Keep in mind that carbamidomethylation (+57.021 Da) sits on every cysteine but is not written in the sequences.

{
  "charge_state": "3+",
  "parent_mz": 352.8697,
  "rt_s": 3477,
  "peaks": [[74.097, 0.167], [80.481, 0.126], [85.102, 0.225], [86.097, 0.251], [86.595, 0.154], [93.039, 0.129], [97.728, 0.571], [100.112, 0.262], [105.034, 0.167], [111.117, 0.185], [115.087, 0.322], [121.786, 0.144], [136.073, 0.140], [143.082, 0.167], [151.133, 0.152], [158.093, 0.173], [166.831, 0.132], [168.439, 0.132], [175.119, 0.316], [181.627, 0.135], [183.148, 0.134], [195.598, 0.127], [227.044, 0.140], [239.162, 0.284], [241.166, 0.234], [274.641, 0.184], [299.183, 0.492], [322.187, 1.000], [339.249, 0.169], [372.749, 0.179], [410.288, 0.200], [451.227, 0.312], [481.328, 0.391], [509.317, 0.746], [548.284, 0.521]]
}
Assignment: AARPLPEFR, 99%
Modifications: none
Molecular formula: C48H77N15O12
Theoretical neutral mass: 1055.5876 Da
Precursor error: -0.3 ppm
Explained intensity: 53%
Protein match: Uncharacterized protein (CHLRE_07g322500v5, A8I7A8)
Location: 205-213
Organism: Chlamydomonas reinhardtii
Peak identities:
m/z 86.097: imm(L/I)
m/z 115.087: a2
m/z 143.082: b2
m/z 158.093: y1-NH3
m/z 175.119: y1
m/z 274.641: y4++
m/z 299.183: b3
m/z 322.187: y2
m/z 451.227: y3
m/z 481.328: a5
m/z 509.317: b5
m/z 548.284: y4

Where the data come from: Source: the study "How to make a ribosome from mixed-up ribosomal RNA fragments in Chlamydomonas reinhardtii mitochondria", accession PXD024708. The biological source of the sample is Chlamydomonas reinhardtii. Proteolysis: trypsin. The mass spectrometer was Q Exactive.